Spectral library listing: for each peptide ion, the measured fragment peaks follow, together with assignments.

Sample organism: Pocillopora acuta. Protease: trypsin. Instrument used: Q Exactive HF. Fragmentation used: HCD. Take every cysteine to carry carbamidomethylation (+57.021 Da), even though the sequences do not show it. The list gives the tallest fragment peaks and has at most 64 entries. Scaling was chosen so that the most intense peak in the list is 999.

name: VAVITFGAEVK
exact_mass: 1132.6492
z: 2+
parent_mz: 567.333
moz: [84.045, 84.081, 86.097, 101.071, 102.055, 110.071, 120.081, 129.102, 130.086, 136.076, 143.118, 147.113, 157.097, 159.092, 167.081, 171.113, 173.092, 175.119, 185.091, 185.165, 187.108, 187.144, 201.087, 213.160, 215.139, 221.129, 225.160, 228.134, 238.119, 246.181, 258.109, 270.181, 274.103, 304.131, 314.210, 357.214, 375.226, 377.183, 405.176, 446.259, 472.282, 488.216, 503.280, 506.219, 539.325, 587.289, 601.402, 619.309, 627.418, 650.350, 655.413, 688.435, 707.410, 726.487, 751.399, 753.391, 754.482, 759.479, 846.499, 864.482, 943.557, 963.546, 1034.592, 1035.570]
relInt: [100, 167, 890, 67, 69, 94, 231, 232, 69, 221, 477, 179, 82, 45, 57, 999, 66, 115, 81, 325, 45, 57, 114, 136, 78, 46, 167, 91, 47, 171, 53, 470, 52, 69, 86, 58, 70, 52, 59, 58, 128, 79, 219, 106, 53, 52, 53, 57, 165, 307, 260, 114, 82, 249, 839, 48, 311, 127, 250, 555, 425, 266, 131, 46]
label: ["imm(E-H2O)", "imm(K-NH3)", "imm(L/I)", null, "imm(E)", null, "imm(F)", "y1-H2O", "y1-NH3", null, "a2", "y1", null, null, null, "b2", "int. AE-CO", null, null, "int. VI-CO", null, "int. IT-CO", "int. AE", "int. VI", "int. IT", null, null, null, null, "y2", "int. GAE", "b3", null, null, "int. VIT", "y3-H2O", "y3", "int. TFGA", "int. FGAE", "y4", null, null, "y5", null, null, null, null, null, null, "y6", null, null, null, null, "y7", null, null, null, null, "y8", null, "y9", "y10", null]
Match confidence: confident, 99%

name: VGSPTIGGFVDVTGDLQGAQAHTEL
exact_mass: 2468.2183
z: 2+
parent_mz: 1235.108
moz: [175.120, 199.108, 253.094, 263.106, 270.145, 385.255, 424.217, 438.239, 455.226, 456.258, 471.198, 499.250, 537.306, 670.388, 681.337, 728.305, 741.388, 751.394, 751.738, 755.381, 769.387, 780.405, 787.403, 798.420, 826.408, 851.457, 860.451, 882.461, 893.486, 927.535, 936.481, 939.490, 1038.557, 1040.602, 1067.545, 1079.548, 1080.550, 1095.580, 1126.618, 1208.669, 1239.601, 1264.647, 1282.645, 1298.628, 1322.632, 1340.649, 1410.704, 1411.696, 1412.718, 1428.720, 1429.719, 1439.718, 1509.754, 1554.743, 1653.802, 1654.798, 1700.882, 1701.864, 1800.872, 1857.905, 1868.980, 1870.960, 1914.935, 1916.888]
relInt: [208, 194, 193, 339, 183, 176, 229, 160, 240, 443, 408, 213, 202, 165, 223, 213, 191, 271, 226, 164, 301, 437, 155, 165, 340, 153, 154, 154, 346, 158, 153, 999, 272, 169, 275, 170, 224, 361, 309, 162, 397, 186, 158, 154, 154, 481, 251, 347, 243, 306, 467, 270, 226, 468, 255, 294, 165, 166, 160, 217, 308, 197, 629, 220]
label: [null, null, null, null, null, null, "b5-H2O", null, null, null, null, "y4", "b6-H2O", null, null, null, null, null, null, null, "y7", null, null, "b9-H2O", "y8", null, null, null, null, null, null, null, null, null, "y10", null, null, null, null, null, "y12", null, null, null, "y13-H2O", "y13", null, null, null, null, null, "y14", null, "y15", "y16", "y16 isotope", null, null, "y17", "y18", null, null, "y19", null]
Match confidence: fairly confident, 90%

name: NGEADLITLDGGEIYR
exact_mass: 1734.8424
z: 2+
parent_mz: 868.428
moz: [120.081, 129.102, 130.087, 136.076, 147.113, 155.081, 157.096, 165.102, 169.097, 172.072, 175.119, 183.113, 183.149, 185.092, 186.123, 199.108, 201.123, 215.139, 226.119, 228.135, 249.160, 276.134, 285.190, 301.115, 301.188, 359.195, 398.277, 487.176, 535.294, 545.348, 548.250, 555.238, 583.232, 593.290, 600.260, 616.389, 644.355, 649.288, 687.457, 694.355, 715.453, 739.405, 796.387, 803.432, 809.380, 850.421, 858.945, 859.464, 893.475, 922.467, 1003.488, 1008.452, 1021.478, 1023.510, 1072.587, 1120.548, 1136.594, 1188.699, 1191.599, 1249.684, 1297.688, 1338.649, 1364.712, 1435.741]
relInt: [666, 639, 114, 444, 231, 110, 93, 149, 107, 172, 328, 136, 109, 136, 102, 99, 176, 96, 149, 106, 143, 97, 104, 222, 149, 115, 136, 107, 93, 122, 757, 108, 145, 104, 128, 167, 153, 143, 101, 401, 453, 103, 113, 135, 298, 119, 165, 114, 354, 214, 117, 99, 999, 938, 116, 178, 473, 97, 139, 124, 145, 100, 154, 163]
label: [null, null, null, "imm(Y)", null, null, null, null, null, "b2", "y1", null, null, null, null, null, null, null, null, null, null, null, null, "b3", null, null, null, "b5", null, null, null, null, "b6-NH3", null, "b6", null, null, null, null, "y6", null, null, "b8-H2O", null, "y7", null, null, null, null, "y8", null, null, null, "y9", null, null, "y10", null, null, "y11", null, null, "y12", "y13"]
Match confidence: confident, 99%

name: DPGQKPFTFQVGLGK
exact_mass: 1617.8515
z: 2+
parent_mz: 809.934
moz: [120.081, 129.102, 130.087, 133.043, 136.076, 147.113, 155.082, 173.129, 175.119, 183.149, 185.092, 200.139, 201.123, 204.134, 213.087, 219.080, 239.150, 240.134, 246.091, 247.075, 270.107, 283.140, 287.135, 304.119, 317.218, 347.183, 365.194, 374.239, 378.116, 398.167, 402.234, 404.672, 411.235, 459.258, 461.210, 473.309, 504.239, 518.236, 574.780, 619.288, 638.287, 645.335, 671.274, 720.377, 732.371, 743.914, 752.421, 759.382, 870.414, 898.406, 907.446, 944.449, 1001.469, 1068.584, 1069.583, 1071.565, 1093.604, 1139.628, 1140.622, 1148.541, 1167.564, 1198.573, 1221.697, 1279.584]
relInt: [310, 636, 109, 140, 406, 202, 86, 94, 155, 83, 106, 238, 100, 280, 140, 102, 83, 165, 94, 220, 120, 385, 198, 86, 89, 114, 101, 253, 174, 280, 105, 209, 205, 237, 89, 141, 142, 355, 115, 175, 93, 102, 148, 123, 126, 100, 901, 83, 94, 307, 270, 180, 272, 258, 474, 83, 999, 87, 185, 227, 293, 153, 140, 252]
label: ["imm(F)", "y1-H2O", "y1-NH3", null, null, "y1", null, null, null, null, "a2", null, null, "y2", "b2", null, null, null, null, null, "b3", "int. PGQ", null, null, "y3", null, null, "y4", null, "b4", null, null, "int. PGQK", null, null, "y5", null, null, null, null, null, null, null, "int. PFTFQV", null, null, "y14^2", null, null, null, null, null, "b9-NH3", null, null, null, "y10", null, null, null, null, null, "y11", null]
Match confidence: confident, 99%